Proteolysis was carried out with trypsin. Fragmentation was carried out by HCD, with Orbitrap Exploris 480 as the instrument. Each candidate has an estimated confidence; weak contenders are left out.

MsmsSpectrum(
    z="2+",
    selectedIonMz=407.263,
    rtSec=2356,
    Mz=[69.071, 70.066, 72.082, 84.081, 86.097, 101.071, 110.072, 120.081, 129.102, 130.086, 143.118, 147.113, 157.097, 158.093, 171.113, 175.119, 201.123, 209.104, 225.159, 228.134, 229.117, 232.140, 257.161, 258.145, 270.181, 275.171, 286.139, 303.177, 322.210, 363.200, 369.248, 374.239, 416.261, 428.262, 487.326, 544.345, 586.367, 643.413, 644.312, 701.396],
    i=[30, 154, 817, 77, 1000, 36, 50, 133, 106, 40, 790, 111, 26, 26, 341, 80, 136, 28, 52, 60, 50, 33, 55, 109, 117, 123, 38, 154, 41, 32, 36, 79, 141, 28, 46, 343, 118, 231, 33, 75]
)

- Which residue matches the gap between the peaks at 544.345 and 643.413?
  Gap 99.068: valine (V), residue mass 99.068.

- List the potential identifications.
  #1 GLVGLVQK (99%)

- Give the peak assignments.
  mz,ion
147.113,y1
275.171,y2
374.239,y3
487.326,y4
544.345,y5
643.413,y6
322.210,y6^2
171.113,b2
270.181,b3
129.102,y1-H2O
130.086,y1-NH3
257.161,y2-H2O
258.145,y2-NH3
143.118,a2
157.097,internal-VG
228.134,internal-VQ
369.248,internal-VGLV
72.082,Imm-V
84.081,Imm-K-NH3
86.097,Imm-L/I
101.071,Imm-Q

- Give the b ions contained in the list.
  b2 and b3.

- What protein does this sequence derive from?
  Gamma-glutamyl phosphate reductase (proA, A1BAM3), residues 215 to 222.

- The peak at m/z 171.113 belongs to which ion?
  Identity of m/z 171.113: b2 - the first 2 residues (GL), charge 1+.

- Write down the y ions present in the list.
  y1, y2, y3, y4, y5 and y6.